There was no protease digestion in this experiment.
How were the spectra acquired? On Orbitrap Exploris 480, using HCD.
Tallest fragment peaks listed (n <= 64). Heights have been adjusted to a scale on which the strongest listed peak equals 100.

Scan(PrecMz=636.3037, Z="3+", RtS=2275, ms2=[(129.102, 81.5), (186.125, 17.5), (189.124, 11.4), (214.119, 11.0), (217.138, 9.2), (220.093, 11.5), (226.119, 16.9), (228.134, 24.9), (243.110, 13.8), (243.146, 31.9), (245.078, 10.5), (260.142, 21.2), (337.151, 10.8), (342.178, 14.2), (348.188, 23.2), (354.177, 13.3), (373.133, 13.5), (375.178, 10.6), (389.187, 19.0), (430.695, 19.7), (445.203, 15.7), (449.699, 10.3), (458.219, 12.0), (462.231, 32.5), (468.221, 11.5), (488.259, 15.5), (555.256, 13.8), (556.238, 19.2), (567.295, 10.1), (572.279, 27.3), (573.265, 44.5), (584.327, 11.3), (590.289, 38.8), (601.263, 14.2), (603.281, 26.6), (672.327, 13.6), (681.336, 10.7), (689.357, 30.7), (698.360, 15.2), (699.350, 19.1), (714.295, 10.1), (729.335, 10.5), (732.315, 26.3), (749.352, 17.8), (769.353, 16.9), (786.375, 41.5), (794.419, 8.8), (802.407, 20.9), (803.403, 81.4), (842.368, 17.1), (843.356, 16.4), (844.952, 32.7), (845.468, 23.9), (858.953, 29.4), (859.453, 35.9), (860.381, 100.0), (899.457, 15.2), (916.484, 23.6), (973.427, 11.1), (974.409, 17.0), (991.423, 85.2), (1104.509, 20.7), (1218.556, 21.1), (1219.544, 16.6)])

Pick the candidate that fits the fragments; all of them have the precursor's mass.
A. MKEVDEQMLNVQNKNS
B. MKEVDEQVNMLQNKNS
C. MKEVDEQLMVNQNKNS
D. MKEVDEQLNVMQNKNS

A, sequence MKEVDEQMLNVQNKNS. Matches (b and y ions) = 16 for A, 11 for B, 13 for C and 11 for D.

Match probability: 98%
Labelled peaks:
| m/z | ion |
|---|---|
| 186.125 | internal-NV-CO |
| 214.119 | internal-NV |
| 220.093 | y2+ |
| 228.134 | internal-LN |
| 243.110 | internal-QN |
| 243.146 | internal-NK |
| 245.078 | internal-DE |
| 260.142 | b2+ |
| 342.178 | internal-NVQ |
| 348.188 | y3+ |
| 373.133 | internal-DEQ |
| 389.187 | b3+ |
| 430.695 | b7++ |
| 445.203 | y4-NH3+ |
| 462.231 | y4+ |
| 488.259 | b4+ |
| 572.279 | y5-H2O+ |
| 573.265 | y5-NH3+ |
| 590.289 | y5+ |
| 601.263 | b10-NH3++ |
| 603.281 | b5+ |
| 672.327 | y6-NH3+ |
| 689.357 | y6+ |
| 786.375 | y7-NH3+ |
| 803.403 | y7+ |
| 842.368 | b7-H2O+ |
| 843.356 | b7-NH3+ |
| 860.381 | b7+ |
| 899.457 | y8-NH3+ |
| 916.484 | y8+ |
| 991.423 | b8+ |
| 1104.509 | b9+ |
| 1218.556 | b10+ |